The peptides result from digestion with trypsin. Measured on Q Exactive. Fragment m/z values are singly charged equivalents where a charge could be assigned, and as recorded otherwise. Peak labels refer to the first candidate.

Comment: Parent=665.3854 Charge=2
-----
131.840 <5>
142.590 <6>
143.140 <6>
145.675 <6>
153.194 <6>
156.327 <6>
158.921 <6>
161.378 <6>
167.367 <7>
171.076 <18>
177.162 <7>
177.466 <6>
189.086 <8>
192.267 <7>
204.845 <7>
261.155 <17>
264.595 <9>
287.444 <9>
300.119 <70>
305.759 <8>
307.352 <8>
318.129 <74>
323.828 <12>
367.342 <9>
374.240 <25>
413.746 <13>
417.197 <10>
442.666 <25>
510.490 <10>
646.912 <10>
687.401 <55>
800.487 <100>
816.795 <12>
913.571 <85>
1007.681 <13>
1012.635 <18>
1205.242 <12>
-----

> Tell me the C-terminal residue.
Lysine, written K.

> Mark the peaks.
  261.155 y2+ +NK
  374.240 y3+ +L
  687.401 y6+ +AEI
  800.487 y7+ +I
  913.571 y8+ +L
  1012.635 y9+ +V
  189.086 b2+ +ST
  318.129 b3+ +E
  417.197 b4+ +V
  171.076 b2-H2O+
  300.119 b3-H2O+

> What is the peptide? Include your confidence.
STEVLIAEILNK
Confidence in the match: 99%

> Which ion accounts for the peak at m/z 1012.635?
The ion y9+ gives the peak at m/z 1012.635; it corresponds to the last 9 residues (VLIAEILNK), charge 1+.

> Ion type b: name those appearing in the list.
b2, b3 and b4.

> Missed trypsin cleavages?
It has none.

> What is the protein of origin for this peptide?
E3 ubiquitin-protein ligase UPL1 (UPL1, Q8GY23), residues 995 to 1006; it is shared, with other genes numbering 9.